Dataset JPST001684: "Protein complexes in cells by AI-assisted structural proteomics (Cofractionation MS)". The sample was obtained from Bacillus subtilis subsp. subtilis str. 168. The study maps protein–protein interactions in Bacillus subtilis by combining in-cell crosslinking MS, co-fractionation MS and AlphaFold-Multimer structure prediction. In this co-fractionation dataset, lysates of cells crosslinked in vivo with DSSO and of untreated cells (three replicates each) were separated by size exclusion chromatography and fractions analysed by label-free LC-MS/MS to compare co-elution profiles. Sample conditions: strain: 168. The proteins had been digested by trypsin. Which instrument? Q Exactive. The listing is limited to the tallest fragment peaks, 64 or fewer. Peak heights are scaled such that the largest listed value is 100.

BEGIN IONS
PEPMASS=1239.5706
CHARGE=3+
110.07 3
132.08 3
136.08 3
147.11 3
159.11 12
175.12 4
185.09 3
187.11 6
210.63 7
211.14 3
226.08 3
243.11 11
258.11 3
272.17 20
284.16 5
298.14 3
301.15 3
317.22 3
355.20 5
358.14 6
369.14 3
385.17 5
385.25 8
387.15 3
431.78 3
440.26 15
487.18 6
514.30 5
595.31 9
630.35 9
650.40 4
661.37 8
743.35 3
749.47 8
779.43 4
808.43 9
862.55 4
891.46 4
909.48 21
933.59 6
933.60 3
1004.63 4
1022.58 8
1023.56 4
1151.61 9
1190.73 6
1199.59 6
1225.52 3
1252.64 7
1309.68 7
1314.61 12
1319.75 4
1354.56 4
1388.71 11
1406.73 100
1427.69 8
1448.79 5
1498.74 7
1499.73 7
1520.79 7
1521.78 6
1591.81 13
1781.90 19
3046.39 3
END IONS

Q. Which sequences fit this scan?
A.
- SVNQDEPTMYHLFYGDEVANPGTELTFFEIPR	90%

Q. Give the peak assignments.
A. y12 = 1406.73, y7 = 909.48, y2 = 272.17, y14 = 1591.81, a2 = 159.11, y12-H2O = 1388.71, internal-NQ = 243.11, y9 = 1151.61, y6 = 808.43, y3 = 385.25, y5 = 661.37, y8 = 1022.58, y11 = 1309.68, y10 = 1252.64, y13 = 1520.79, internal-NQD = 358.14, b2 = 187.11, y21-NH3²⁺ = 1199.59, internal-NQDE = 487.18, internal-PGTE = 385.17, y4 = 514.30, y7-H2O = 891.46, y1 = 175.12, internal-IP = 211.14, b3 = 301.15, internal-PTMYHL = 743.35, immonium H = 110.07, immonium Y = 136.08